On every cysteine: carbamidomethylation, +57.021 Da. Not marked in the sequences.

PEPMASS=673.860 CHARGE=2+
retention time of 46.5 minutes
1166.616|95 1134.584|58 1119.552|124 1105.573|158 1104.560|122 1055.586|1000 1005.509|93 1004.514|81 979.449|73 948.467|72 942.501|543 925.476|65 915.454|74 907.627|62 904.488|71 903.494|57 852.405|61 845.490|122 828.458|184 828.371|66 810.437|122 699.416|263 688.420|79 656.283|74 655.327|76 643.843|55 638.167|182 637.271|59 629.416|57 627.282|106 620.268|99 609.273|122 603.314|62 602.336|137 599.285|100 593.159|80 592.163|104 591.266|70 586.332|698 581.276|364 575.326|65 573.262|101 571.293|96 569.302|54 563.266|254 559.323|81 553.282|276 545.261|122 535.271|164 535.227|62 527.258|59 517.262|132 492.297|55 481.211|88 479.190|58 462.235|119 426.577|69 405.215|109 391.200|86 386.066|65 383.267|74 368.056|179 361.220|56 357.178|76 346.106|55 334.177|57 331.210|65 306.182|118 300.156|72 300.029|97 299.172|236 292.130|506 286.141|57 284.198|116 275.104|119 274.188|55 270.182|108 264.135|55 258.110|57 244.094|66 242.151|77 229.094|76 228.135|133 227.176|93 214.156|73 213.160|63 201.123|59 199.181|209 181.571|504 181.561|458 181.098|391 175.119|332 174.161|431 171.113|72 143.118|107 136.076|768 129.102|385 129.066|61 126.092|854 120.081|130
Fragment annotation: 175.119 y1 | 274.188 y2 | 361.220 y3 | 586.332 y5 | 699.416 y6 | 828.458 y7 | 942.501 y8 | 1055.586 y9 | 292.130 b2 | 405.215 b3 | 569.302 y5-NH3 | 925.476 y8-NH3 | 1166.616 y10-NH3 | 275.104 b2-NH3 | 264.135 a2 | 357.178 int. LNE | 136.076 Imm-Y
Leading candidate: YQLNELPQSVR
Certainty: 99%
Modified residues: none
Molecular formula: C59H95N17O19
Monoisotopic mass: 1345.6990 Da
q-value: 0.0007
Taxon: Saccharomyces cerevisiae

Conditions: The sample was prepared from Saccharomyces cerevisiae. The study measures how much alanine is wrongly incorporated into yeast proteins when cells express one of 57 alanine tRNAs with altered anticodons. Each strain carries a single-copy plasmid with one tRNA variant under doxycycline induction, and the proteome is analysed by LC-MS/MS to detect substitutions of the codon-specified amino acid by alanine. Sample conditions: material: cells; medium: medium lacking leucine and uracil. The digestion used trypsin. Fragmentation was carried out by HCD, with Orbitrap Eclipse as the instrument.